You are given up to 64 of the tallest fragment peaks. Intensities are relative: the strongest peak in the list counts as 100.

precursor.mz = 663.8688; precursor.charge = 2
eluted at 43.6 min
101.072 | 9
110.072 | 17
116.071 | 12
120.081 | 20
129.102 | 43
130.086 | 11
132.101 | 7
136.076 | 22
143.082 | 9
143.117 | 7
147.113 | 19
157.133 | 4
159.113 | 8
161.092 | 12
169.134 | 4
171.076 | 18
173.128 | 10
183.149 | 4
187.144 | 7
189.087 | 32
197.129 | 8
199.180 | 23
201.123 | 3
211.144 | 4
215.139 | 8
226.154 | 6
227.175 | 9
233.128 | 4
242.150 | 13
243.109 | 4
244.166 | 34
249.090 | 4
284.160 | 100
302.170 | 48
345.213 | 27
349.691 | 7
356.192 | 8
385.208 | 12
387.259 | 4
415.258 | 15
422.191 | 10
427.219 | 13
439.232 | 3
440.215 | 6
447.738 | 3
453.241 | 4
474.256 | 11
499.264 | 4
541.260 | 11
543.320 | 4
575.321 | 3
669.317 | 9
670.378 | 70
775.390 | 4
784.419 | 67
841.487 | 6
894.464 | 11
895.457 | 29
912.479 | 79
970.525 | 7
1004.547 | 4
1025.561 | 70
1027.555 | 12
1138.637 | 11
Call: STIIQNPVETPK
Conf.: confident, 99%
Also possible: n/a
Mods: none; Formula: C58H99N15O20; Calculated monoisotopic mass: 1325.7191 Da; Error: +3.0 ppm; Source protein: Coilin (COIL, P38432); Organism: Homo sapiens; Precursor neutral mass: 1325.723 Da
Peaks accounted for: 147.113: y1, 244.166: y2, 345.213: y3, 474.256: y4, 670.378: y6, 784.419: y7, 912.479: y8, 1025.561: y9, 1138.637: y10, 189.087: b2, 302.170: b3, 415.258: b4, 129.102: y1-18, 130.086: y1-17, 226.154: y2-18, 894.464: y8-18, 895.457: y8-17, 447.738: y8-18(2+), 171.076: b2-18, 284.160: b3-18, 161.092: a2, 387.259: a4, 169.134: internal PV-28, 187.144: internal TI-28, 197.129: internal PV, 199.180: internal II-28, 215.139: internal TI, 227.175: internal II, 242.150: internal IQ, 243.109: internal QN, 356.192: internal IQN, 427.219: internal PVET, 439.232: internal QNPV, 440.215: internal NPVE, 101.072: imm Q

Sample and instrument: The sample was obtained from Homo sapiens. Recorded for this sample: strain: SUP-B15; material: cells; extract: HLA class I bound peptides (immunoprecipitation); method: Q Exactive. Frag. method: HCD.